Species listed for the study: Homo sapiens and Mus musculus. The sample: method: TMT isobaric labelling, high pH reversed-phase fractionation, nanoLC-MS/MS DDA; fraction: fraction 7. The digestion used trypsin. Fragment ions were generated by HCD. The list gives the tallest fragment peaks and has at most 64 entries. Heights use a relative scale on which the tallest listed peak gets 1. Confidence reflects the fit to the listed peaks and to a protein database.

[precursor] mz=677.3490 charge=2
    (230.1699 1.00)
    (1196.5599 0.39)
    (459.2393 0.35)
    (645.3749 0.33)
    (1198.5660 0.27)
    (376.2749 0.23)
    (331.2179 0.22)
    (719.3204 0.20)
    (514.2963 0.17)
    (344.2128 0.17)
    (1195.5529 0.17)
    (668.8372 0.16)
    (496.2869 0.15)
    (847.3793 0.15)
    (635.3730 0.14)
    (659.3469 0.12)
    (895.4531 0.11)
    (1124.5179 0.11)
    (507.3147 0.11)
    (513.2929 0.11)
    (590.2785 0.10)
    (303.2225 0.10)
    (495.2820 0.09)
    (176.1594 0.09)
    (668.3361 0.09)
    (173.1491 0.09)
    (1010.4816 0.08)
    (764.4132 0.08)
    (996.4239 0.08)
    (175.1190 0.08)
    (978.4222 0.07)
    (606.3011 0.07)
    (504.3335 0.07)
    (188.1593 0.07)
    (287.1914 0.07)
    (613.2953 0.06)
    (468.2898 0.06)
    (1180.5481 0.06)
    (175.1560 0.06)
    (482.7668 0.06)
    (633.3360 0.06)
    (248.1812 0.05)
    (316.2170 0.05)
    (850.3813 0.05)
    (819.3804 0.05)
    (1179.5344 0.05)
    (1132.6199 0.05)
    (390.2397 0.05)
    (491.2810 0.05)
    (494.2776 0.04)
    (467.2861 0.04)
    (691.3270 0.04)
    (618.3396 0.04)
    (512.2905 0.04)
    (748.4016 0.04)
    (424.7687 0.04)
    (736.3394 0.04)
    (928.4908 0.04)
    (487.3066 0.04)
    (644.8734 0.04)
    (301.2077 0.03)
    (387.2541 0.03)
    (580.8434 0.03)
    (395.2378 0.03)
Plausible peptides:
* (tmt)-NDMEQMK(tmt)	99%
Mods: a TMT 6/10/11-plex tag on the N-terminus and a TMT 6/10/11-plex tag on K7
Molecular formula: C50[13C]8H98N12[15N]2O18S2
Calculated monoisotopic mass: 1352.6834 Da
Matched intensity: 44%
Bond coverage: 6 of 6
Measured neutral mass: 1352.683 Da
Residues whose order the peaks leave open: none
Assigned peaks: 230.1699 (cleaved tag); 316.2170 (a(1)+); 344.2128 (b(1)+); 376.2749 (y(1)+); 459.2393 (b(2)+); 507.3147 (y(2)+); 590.2785 (b(3)+); 635.3730 (y(3)+); 668.3361 (precursor-H2O++); 668.8372 (precursor-NH3++); 691.3270 (a(4)+); 719.3204 (b(4)+); 764.4132 (y(4)+); 819.3804 (a(5)+); 847.3793 (b(5)+); 895.4531 (y(5)+); 978.4222 (b(6)+); 1010.4816 (y(6)+)